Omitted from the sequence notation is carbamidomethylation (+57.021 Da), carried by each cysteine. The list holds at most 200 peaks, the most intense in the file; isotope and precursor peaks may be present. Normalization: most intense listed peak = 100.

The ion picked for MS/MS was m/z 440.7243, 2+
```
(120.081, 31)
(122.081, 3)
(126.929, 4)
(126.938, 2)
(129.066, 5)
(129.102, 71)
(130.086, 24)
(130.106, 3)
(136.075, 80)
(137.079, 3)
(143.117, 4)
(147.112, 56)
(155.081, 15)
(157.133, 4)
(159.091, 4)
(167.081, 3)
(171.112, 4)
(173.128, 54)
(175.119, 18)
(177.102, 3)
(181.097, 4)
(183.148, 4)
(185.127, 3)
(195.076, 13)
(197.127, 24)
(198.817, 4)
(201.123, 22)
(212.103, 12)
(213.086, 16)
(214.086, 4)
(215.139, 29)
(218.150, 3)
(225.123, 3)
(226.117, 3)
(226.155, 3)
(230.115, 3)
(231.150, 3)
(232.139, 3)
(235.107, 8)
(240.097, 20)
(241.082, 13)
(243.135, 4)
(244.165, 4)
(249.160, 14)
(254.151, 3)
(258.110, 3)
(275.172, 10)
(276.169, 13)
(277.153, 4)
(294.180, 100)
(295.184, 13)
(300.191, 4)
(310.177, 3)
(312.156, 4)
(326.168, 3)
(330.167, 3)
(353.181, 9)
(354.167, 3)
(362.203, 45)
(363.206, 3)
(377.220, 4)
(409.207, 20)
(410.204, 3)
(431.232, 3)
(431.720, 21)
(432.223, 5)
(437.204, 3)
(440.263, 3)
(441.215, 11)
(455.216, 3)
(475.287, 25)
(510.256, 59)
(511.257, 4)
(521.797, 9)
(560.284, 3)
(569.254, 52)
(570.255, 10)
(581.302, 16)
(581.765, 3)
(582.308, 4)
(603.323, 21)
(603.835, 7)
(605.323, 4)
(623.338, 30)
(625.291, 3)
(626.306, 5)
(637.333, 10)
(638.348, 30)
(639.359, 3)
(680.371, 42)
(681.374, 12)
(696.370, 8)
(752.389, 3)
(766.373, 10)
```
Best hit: QELTDFK, probability 0.99
Theoretical neutral mass: 879.4338 Da; Error: +0.3 ppm; Share of listed intensity explained: 45%; Bond coverage: 5 of 6; Protein: Sorting nexin (Snx6, A0A2B4RPA5); Position in protein: 357-363; Organism: Stylophora pistillata; Residues whose order the peaks leave open: Q1-E2
Peak identities: 120.081 Imm-F, 129.102 y1-H2O, 130.086 y1-NH3, 130.106 y1-H2O isotope, 147.112 y1, 230.115 a2, 240.097 b2-H2O, 241.082 b2-NH3, 258.110 b2, 276.169 y2-H2O, 277.153 y2-NH3, 294.180 y2, 295.184 y2 isotope, 312.156 LTD-H2O internal, 330.167 LTD internal, 353.181 b3-H2O, 354.167 b3-NH3, 409.207 y3, 431.720 p-H2O++, 432.223 p-H2O++ isotope, 455.216 b4-NH3, 510.256 y4, 511.257 y4 isotope, 569.254 b5-H2O, 570.255 b5-H2O isotope, 605.323 y5-H2O, 623.338 y5

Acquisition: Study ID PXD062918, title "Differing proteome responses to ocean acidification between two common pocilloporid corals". The sample analysed here came from Stylophora pistillata. The study asks how two pocilloporid corals, Stylophora pistillata and Pocillopora damicornis, adjust their proteomes to ocean acidification. Colonies were kept for about two months in seawater at control (~480 ppm), moderate (~940 ppm) or high (~2800 ppm) pCO2, and whole-body tissue was analysed by label-free quantitative proteomics with three or more replicates per species and treatment. Sample conditions: material: whole body tissue; treatment: seawater pCO2 ~940 ppm; time: 62 days; medium: seawater at 28 C; method: Q Exactive HF, label-free. Digested with trypsin. For these spectra the fragmentation method was HCD.